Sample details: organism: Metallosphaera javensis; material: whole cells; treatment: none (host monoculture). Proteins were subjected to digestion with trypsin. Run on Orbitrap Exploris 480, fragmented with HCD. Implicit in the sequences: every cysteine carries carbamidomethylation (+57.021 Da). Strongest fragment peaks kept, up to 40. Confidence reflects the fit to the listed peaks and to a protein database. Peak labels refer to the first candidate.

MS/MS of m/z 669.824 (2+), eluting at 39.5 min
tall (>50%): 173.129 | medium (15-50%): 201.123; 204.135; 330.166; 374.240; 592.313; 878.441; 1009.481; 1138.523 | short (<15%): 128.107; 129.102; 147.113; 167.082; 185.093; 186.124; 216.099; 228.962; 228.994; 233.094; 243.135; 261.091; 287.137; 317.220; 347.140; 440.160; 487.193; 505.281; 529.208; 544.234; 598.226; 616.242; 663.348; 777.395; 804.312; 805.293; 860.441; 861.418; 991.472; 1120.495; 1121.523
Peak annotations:
m/z 147.113: y1 +K
m/z 204.135: y2 +G
m/z 317.220: y3 +I
m/z 374.240: y4 +G
m/z 505.281: y5 +M
m/z 592.313: y6 +S
m/z 663.348: y7 +A
m/z 777.395: y8 +N
m/z 878.441: y9 +T
m/z 1009.481: y10 +M
m/z 1138.523: y11 +E
m/z 201.123: b2 +SI
m/z 330.166: b3 +E
m/z 129.102: y1-H2O
m/z 186.124: y2-H2O
m/z 861.418: y9-NH3
m/z 991.472: y10-H2O
m/z 173.129: a2
m/z 216.099: internal TN
m/z 233.094: internal MT
m/z 243.135: internal IE
m/z 261.091: internal EM
m/z 287.137: internal TNA
m/z 347.140: internal MTN
Assignment: SIEMTNASMGIGK
Chance of being right: 99%
Modified residues: none
Calculated mass: 1337.6319 Da
Intensity explained: 89%
Cleavages seen: 11 of 12
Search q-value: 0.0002
Observed mass: 1337.633 Da
Order not fixed by the main ion series: S1-I2